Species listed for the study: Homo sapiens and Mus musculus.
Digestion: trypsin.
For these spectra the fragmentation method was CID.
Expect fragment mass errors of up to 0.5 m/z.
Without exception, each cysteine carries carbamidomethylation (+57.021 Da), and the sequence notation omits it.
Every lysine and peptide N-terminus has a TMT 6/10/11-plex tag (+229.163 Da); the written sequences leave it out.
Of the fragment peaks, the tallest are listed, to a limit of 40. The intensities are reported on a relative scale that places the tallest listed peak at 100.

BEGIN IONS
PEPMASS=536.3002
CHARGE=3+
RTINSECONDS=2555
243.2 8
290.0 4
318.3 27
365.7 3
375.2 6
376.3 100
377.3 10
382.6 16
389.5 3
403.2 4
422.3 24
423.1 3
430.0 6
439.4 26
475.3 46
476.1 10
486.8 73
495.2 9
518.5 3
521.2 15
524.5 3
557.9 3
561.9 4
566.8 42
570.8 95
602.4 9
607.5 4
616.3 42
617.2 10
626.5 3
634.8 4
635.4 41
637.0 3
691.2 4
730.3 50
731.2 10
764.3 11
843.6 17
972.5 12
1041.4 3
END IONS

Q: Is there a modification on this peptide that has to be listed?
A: No, none.

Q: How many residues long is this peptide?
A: It contains 10 residues.

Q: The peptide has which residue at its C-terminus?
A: Lysine, symbol K.

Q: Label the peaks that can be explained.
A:
318.3 → y3^2+
365.7 → b5^2+
376.3 → y1
377.3 → y1 13C
382.6 → y4^2+
422.3 → b6^2+
439.4 → y5^2+
475.3 → y2
476.1 → y2 13C
486.8 → b7^2+
524.5 → y7^2+
557.9 → b8-H2O^2+
566.8 → b8^2+
616.3 → b9^2+
635.4 → y3
730.3 → b5
731.2 → b5 13C
764.3 → y4
843.6 → b6
972.5 → b7

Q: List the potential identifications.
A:
1. DNTGILECVK [secure, 99%]